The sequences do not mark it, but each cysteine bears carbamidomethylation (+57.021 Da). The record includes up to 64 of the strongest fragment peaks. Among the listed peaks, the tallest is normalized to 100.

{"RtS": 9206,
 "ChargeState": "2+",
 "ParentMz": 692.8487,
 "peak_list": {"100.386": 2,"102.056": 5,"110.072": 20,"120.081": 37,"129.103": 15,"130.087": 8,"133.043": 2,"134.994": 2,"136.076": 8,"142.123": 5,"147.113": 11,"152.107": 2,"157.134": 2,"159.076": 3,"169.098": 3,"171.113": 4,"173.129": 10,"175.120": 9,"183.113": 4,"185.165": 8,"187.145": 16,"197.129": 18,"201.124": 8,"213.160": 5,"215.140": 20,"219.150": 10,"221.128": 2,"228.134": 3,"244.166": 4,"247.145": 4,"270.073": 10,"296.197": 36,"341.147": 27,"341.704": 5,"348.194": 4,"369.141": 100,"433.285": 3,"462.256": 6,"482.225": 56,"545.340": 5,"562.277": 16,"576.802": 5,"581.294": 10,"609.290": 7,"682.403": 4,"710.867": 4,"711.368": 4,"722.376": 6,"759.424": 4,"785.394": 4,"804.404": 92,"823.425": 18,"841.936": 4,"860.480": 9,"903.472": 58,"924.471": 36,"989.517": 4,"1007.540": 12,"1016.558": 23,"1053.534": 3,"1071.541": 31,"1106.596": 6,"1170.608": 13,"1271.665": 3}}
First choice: GN(-nh3)DVLVIECNLR
Conf.: leaning, 70%
Fragment assignments:
102.056	imm(E)
133.043	imm(C(cam))
175.120	y1
185.165	int VL-CO
213.160	int VL
228.134	int NL
270.073	b3
341.147	a4
369.141	b4
482.225	b5
562.277	y4
581.294	b6
804.404	y6
823.425	b8
903.472	y7
1016.558	y8

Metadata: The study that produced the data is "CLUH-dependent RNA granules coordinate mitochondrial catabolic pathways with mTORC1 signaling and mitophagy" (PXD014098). Sample from Mus musculus. Experimental condition: material: primary hepatocytes; genotype: liver-specific Cluh knockout. The peptides result from digestion with trypsin. How were the spectra acquired? On Q Exactive, using HCD.